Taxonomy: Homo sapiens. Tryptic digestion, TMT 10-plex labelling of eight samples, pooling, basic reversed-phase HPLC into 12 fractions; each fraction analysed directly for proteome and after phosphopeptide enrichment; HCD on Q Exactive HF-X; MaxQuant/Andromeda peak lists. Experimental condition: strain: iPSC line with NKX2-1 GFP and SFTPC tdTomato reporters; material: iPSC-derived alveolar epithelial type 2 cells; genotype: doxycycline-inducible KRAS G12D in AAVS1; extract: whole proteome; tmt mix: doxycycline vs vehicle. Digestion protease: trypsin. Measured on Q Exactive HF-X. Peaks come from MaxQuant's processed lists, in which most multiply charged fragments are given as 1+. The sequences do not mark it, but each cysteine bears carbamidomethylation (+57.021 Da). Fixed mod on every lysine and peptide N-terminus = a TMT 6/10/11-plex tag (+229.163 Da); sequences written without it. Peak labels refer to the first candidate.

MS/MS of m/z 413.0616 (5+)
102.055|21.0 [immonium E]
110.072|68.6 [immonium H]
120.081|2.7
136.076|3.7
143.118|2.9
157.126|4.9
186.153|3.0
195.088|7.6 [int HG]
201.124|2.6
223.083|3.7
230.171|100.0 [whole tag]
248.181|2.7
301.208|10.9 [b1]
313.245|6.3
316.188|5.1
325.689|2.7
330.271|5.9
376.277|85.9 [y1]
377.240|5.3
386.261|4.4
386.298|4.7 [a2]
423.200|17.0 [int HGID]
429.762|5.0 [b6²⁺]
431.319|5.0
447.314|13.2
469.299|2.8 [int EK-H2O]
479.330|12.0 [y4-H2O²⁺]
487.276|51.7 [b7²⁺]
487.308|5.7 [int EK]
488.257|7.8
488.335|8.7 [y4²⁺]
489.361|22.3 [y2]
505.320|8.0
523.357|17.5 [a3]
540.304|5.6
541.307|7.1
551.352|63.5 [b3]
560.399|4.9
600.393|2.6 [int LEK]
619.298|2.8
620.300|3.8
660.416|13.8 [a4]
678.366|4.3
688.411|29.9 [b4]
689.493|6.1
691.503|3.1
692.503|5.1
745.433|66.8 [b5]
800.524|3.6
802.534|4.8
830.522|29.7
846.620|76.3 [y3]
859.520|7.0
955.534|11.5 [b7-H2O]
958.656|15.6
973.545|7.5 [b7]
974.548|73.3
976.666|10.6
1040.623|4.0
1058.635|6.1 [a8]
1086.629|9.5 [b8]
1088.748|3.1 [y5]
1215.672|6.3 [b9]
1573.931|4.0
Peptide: ALHHGIDLEKIK (almost certain, 99%)
Calculated monoisotopic mass: 2060.2715 Da; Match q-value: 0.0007; From protein: Aspartate--tRNA ligase, cytoplasmic (DARS1, P14868); Position in protein: 442-453; Taxon: Homo sapiens; Measured neutral mass: 2060.272 Da; Order taken from the database: L2-H3